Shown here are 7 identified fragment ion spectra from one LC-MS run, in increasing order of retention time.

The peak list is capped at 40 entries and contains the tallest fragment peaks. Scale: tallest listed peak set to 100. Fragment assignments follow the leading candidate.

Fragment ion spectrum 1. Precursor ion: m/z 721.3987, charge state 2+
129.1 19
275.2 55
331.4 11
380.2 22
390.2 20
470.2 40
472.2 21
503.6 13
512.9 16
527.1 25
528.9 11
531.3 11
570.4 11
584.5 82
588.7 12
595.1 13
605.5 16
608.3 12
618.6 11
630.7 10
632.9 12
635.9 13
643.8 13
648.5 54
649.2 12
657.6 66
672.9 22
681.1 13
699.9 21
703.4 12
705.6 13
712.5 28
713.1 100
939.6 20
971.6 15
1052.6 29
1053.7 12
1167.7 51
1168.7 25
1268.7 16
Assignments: y1-H2O (129.1), y2 (275.2), y3 (390.2), b8++ (470.2), y4 (503.6), b9++ (527.1), b10++ (584.5), b5 (618.6), b6 (705.6), prec-H2O++ (712.5), b8 (939.6), b9 (1052.6), b9 isotope (1053.7), b10 (1167.7), b10 isotope (1168.7)
Proposed sequence: FTVNRSPHIDKK 99%
Calculated mass: 1440.7837 Da; Observed mass: 1440.783 Da

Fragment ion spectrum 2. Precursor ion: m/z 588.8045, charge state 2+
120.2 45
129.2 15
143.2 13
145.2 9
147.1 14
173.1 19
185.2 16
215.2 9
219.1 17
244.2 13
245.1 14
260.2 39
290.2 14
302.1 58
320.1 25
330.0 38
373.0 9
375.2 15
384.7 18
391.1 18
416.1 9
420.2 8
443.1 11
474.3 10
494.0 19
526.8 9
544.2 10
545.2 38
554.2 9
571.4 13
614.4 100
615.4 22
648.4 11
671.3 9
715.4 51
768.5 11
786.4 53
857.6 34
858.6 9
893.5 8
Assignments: F immonium (120.2), a2 (145.2), b2 (173.1), b3-H2O (302.1), b3 (320.1), b4 (391.1), b6-H2O (545.2), y6 (614.4), y6 isotope (615.4), y7 (715.4), y8-H2O (768.5), y8 (786.4), y9 (857.6), y9 isotope (858.6)
Proposed sequence: ATFAATPAEAAR 90%
Calculated mass: 1175.5935 Da; Observed mass: 1175.594 Da

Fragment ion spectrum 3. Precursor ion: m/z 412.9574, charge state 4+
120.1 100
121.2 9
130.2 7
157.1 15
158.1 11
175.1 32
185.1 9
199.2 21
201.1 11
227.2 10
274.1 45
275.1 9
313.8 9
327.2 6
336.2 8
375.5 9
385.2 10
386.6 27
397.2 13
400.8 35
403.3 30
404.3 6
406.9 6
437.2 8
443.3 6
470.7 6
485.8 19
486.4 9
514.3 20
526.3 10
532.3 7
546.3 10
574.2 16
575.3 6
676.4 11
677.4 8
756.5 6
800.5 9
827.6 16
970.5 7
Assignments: F immonium (120.1), y1-H2O (157.1), y1 (175.1), a2 (201.1), y2 (274.1), b6++ (336.2), y3-H2O (385.2), b7++ (400.8), y3 (403.3), y3 isotope (404.3), b4 (437.2), b9++ (485.8), y4-H2O (514.3), y4 (532.3), a5 (546.3), b5 (574.2), b5 isotope (575.3), b7 (800.5), b9 (970.5)
Proposed sequence: DLHAHPEIGFEEVR 99%
Calculated mass: 1647.8005 Da; Observed mass: 1647.800 Da

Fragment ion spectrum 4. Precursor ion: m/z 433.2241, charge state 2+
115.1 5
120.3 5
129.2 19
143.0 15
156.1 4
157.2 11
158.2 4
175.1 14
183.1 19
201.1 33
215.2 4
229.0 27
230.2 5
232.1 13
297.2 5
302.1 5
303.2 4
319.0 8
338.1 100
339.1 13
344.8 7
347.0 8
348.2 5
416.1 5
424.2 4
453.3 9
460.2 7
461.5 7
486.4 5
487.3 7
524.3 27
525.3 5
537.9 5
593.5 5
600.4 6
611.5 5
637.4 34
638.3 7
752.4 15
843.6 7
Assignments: y1-H2O (157.2), y1 (175.1), a2 (201.1), b2 (229.0), y2 (338.1), y3 (453.3), y4 (524.3), y4 isotope (525.3), y5 (637.4), y5 isotope (638.3), y6 (752.4)
Proposed sequence: LDIADYR 99%
Calculated mass: 864.4341 Da; Observed mass: 864.434 Da

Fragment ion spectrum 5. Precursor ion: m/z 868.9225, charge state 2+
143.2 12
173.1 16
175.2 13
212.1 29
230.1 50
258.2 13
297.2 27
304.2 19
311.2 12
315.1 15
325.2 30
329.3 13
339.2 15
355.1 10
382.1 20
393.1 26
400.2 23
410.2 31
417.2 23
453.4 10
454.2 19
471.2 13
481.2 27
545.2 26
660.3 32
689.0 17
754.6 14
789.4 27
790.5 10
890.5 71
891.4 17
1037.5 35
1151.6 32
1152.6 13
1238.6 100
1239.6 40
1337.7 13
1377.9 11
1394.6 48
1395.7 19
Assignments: b2 (143.2), y1 (175.2), b3-H2O (212.1), b3 (230.1), y2 (304.2), a4 (315.1), b4-H2O (325.2), b5-H2O (382.1), b5 (400.2), y3 (417.2), a6 (471.2), b6-H2O (481.2), y4 (545.2), y5 (660.3), y12-H2O++ (689.0), y13++ (754.6), y6 (789.4), y6 isotope (790.5), y7 (890.5), y7 isotope (891.4), y8 (1037.5), y9 (1151.6), y9 isotope (1152.6), y10 (1238.6), y10 isotope (1239.6), y11 (1337.7), y12 (1394.6), y12 isotope (1395.7)
Proposed sequence: AASIGVSNFTEDQLER 99%
Calculated mass: 1735.8377 Da; Observed mass: 1735.830 Da

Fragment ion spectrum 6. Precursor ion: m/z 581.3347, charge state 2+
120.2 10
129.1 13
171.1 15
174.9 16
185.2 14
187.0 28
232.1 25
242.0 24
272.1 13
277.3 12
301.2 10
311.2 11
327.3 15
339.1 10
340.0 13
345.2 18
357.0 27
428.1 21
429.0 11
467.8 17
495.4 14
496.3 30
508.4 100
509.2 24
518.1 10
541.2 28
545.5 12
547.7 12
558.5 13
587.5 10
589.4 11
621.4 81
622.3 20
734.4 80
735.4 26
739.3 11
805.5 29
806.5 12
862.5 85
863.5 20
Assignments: y1 (174.9), b2 (187.0), y2 (232.1), a3 (272.1), y5++ (311.2), y3-H2O (327.3), b4-H2O (339.1), y3 (345.2), b4 (357.0), b5 (428.1), y4 (508.4), y4 isotope (509.2), b6 (541.2), y5 (621.4), y5 isotope (622.3), y6 (734.4), y6 isotope (735.4), y7 (805.5), y7 isotope (806.5), y8 (862.5), y8 isotope (863.5)
Proposed sequence: ADLGALLYIGR 99%
Calculated mass: 1160.6554 Da; Observed mass: 1160.655 Da

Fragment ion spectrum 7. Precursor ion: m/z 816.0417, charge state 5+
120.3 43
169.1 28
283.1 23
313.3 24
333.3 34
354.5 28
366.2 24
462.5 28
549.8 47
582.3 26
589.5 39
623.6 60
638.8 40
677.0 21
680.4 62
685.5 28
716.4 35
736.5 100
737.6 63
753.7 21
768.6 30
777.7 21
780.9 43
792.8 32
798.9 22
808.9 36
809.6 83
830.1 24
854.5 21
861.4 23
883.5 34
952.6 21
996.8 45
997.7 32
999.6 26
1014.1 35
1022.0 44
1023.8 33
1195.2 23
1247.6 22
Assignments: F immonium (120.3), y3 (333.3), b10++ (549.8), y5 (589.5), b11++ (623.6), y6 (736.5), b22+++ (808.9), y7 (883.5), y8 (996.8), y8 isotope (997.7), a9 (999.6), b18++ (1022.0)
Proposed sequence: FLTGERPEPAFLIAKPFQPANVSAVISQALFFQQSAR 90%
Calculated mass: 4075.1684 Da; Observed mass: 4075.172 Da

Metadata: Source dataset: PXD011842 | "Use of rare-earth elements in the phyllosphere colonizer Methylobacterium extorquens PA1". Origin (species): Methylorubrum extorquens PA1. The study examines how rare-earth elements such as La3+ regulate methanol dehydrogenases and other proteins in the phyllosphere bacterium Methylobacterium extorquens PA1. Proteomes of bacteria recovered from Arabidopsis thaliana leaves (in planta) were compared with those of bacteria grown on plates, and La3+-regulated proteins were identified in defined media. Experimental condition: strain: PA1; material: bacterial cells. Proteolytic enzyme: trypsin. The instrument in this experiment was Orbitrap Fusion; ions were fragmented by HCD. Expect fragment mass errors of up to 0.5 m/z.